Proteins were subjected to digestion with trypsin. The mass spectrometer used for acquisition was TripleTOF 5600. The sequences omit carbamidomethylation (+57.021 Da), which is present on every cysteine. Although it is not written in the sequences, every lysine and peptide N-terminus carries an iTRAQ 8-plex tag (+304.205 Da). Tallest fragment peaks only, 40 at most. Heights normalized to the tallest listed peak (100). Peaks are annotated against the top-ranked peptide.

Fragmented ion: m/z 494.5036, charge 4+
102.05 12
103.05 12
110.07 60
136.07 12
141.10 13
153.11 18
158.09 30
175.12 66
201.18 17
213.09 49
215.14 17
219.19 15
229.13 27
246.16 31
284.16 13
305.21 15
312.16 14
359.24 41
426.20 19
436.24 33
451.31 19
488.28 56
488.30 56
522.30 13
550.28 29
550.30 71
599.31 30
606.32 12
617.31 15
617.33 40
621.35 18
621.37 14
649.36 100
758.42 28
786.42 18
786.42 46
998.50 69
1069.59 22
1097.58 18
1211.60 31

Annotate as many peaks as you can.
imm E at 102.05, imm H at 110.07, y1-NH3 at 158.09, y1 at 175.12, PD internal at 213.09, y2-NH3 at 229.13, y2 at 246.16, y3 at 359.24, PDVN internal at 426.20, b1 at 436.24, y4 at 488.28, a2 at 522.30, b2 at 550.30, y5-H2O at 599.31, y5 at 617.33, a3 at 621.37, b3 at 649.36, a4 at 758.42, b4 at 786.42, b6 at 998.50, b7 at 1097.58, b8 at 1211.60

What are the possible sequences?
1. MNVHPDVNFEELAR, confident, 99%

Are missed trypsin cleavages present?
Missed sites: 0.

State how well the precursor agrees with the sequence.
The theoretical m/z is 494.5057, which gives an error of -4.2 ppm.